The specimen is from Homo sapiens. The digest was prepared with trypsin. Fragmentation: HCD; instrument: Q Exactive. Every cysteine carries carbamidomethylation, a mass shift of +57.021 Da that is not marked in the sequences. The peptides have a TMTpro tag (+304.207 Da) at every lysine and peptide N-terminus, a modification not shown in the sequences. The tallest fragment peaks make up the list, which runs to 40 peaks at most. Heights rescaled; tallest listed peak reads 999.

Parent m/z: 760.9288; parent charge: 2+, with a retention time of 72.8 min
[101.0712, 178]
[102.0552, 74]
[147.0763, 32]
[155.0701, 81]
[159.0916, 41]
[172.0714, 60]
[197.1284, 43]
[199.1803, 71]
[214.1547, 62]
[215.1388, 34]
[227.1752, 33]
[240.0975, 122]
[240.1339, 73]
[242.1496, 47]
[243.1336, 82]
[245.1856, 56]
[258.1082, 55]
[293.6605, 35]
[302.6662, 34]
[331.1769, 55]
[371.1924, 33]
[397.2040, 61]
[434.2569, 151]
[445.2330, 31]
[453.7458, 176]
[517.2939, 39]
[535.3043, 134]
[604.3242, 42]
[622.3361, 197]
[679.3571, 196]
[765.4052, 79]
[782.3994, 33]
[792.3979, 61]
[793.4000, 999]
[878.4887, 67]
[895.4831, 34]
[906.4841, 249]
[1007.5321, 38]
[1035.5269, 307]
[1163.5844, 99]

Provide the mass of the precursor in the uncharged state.
Using (m/z − 1.00728) × 2, the mass is 1519.843 Da.

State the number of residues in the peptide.
Number of residues: 11.

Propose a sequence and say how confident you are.
ETSGNLEQLLL
Certainty: confident, 99%
Alternatives: none

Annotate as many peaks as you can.
y2 = 245.19, b1 = 434.26, b2 = 535.30, b3 = 622.34, b4 = 679.36, b5 = 793.40, b6 = 906.48, b7 = 1035.53, b8 = 1163.58, y2-H2O = 227.18, b2-H2O = 517.29, b3-H2O = 604.32, a5 = 765.41, a6 = 878.49, a7 = 1007.53, int GN = 172.07, int QL-CO = 214.15, int LE-CO = 215.14, int EQ-H2O = 240.10, int QL = 242.15, int LE = 243.13, int EQ = 258.11, int LEQ = 371.19, immonium Q = 101.07, immonium E = 102.06